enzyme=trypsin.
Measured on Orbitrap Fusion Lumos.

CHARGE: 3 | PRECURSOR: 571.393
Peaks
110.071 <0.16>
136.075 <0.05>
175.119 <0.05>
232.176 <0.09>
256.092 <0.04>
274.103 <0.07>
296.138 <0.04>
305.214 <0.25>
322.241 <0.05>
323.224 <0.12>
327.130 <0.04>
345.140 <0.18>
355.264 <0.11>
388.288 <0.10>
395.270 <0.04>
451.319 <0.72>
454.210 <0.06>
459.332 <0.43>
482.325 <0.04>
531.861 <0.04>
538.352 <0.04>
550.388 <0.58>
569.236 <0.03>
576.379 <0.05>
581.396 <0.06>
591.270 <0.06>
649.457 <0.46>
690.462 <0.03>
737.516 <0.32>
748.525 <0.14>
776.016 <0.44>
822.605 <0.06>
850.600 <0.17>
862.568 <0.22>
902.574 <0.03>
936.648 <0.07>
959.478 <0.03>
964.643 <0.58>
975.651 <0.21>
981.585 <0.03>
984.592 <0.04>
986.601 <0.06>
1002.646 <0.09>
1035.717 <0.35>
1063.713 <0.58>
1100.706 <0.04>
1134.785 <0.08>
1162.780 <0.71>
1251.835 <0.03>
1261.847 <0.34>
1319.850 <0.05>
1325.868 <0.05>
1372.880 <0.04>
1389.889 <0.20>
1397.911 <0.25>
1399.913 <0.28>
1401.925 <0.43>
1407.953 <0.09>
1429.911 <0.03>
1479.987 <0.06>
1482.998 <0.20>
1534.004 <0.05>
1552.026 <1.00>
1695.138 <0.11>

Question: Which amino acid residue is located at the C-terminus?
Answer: It is lysine (K).

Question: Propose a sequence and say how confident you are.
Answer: [+304.2071]-K[+304.2071]LNVVVK[+304.2071]
Probability: 99%

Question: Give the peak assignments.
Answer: y1 = 451.319, b5 = 1162.780, b3 = 964.643, y2 = 550.388, b4 = 1063.713, y3 = 649.457, a4 = 1035.717, b6 = 1261.847, b1 = 737.516, cleaved tag = 305.214, y5 = 862.568, y6 = 975.651, b2 = 850.600, y4 = 748.525, a5 = 1134.785, a3 = 936.648, a2 = 822.605

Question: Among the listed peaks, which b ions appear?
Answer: b1, b2, b3, b4, b5 and b6.

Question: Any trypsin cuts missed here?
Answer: Uncut after K1; total 1.

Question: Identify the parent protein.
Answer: Tissue factor (F3, P20352), residues 154 to 160.